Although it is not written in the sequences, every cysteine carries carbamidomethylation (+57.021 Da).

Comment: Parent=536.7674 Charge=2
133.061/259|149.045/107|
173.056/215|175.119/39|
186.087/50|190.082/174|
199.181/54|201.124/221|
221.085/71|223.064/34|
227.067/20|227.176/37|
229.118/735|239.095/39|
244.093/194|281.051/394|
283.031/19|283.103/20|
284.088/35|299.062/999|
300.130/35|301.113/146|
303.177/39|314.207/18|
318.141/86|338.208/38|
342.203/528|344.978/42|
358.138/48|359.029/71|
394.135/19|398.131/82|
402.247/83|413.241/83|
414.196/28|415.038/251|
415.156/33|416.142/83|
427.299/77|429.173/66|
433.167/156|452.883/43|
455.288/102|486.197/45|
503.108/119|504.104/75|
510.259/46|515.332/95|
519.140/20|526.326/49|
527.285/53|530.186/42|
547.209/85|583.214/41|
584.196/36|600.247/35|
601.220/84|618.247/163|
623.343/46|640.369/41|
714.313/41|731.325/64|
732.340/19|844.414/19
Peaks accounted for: y1 (133.061); y2 (190.082); y3 (318.141); y4 (433.167); y5 (547.209); y6 (618.247); y7 (731.325); y8 (844.414); b2 (229.118); b3 (342.203); b4 (455.288); b5 (526.326); b6 (640.369); y2-NH3 (173.056); y3-H2O (300.130); y3-NH3 (301.113); y4-H2O (415.156); y4-NH3 (416.142); y5-NH3 (530.186); y6-NH3 (601.220); y7-NH3 (714.313); b6-NH3 (623.343); a2 (201.124); a3 (314.207); internal AN (186.087); internal II-CO (199.181); internal II (227.176); internal DQ (244.093); internal NDQ (358.138); internal IAND (414.196); internal ANDQ (429.173)
Proposed peptides:
1. VEIIANDQGN - 50%
2. VEILANDQGN - 50%
Measured neutral mass: 1071.520 Da

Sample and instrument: Biological source: Homo sapiens. Method used for fragmentation: HCD.